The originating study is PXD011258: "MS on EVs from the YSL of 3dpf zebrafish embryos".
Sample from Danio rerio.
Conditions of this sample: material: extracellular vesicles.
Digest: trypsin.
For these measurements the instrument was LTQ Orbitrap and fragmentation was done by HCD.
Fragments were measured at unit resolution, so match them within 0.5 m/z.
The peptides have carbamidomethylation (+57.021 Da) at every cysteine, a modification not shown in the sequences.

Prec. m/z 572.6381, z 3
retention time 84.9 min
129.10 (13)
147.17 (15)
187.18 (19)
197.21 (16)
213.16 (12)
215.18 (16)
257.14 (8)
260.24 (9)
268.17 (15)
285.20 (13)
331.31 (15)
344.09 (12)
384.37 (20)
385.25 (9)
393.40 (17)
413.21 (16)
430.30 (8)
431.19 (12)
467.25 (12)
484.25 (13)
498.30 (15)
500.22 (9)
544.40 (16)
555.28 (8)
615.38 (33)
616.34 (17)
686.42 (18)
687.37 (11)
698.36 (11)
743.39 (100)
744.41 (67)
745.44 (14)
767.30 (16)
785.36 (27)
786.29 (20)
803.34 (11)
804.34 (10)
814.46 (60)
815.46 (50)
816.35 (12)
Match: ITAPDMSSVAGAANVAIK
Confidence in the match: leaning
Other candidates: ITAPDM[+15.9949]ASVAGAANVAIK [doubtful]
The evidence is split between these peptides.
Observed mass: 1714.892 Da
Labelled peaks for the first candidate: 147.17 [y1 +K] | 260.24 [y2 +I] | 331.31 [y3 +A] | 430.30 [y4 +V] | 544.40 [y5 +N] | 615.38 [y6 +A] | 686.42 [y7 +A] | 743.39 [y8 +G] | 814.46 [y9 +A] | 215.18 [b2 +IT] | 498.30 [b5 +APD] | 803.34 [b8 +MSS] | 129.10 [y1-H2O] | 197.21 [b2-H2O] | 268.17 [b3-H2O] | 698.36 [b7-H2O] | 187.18 [a2] | 785.36 [b8-H2O or b17++] | 616.34 [y6 M+1]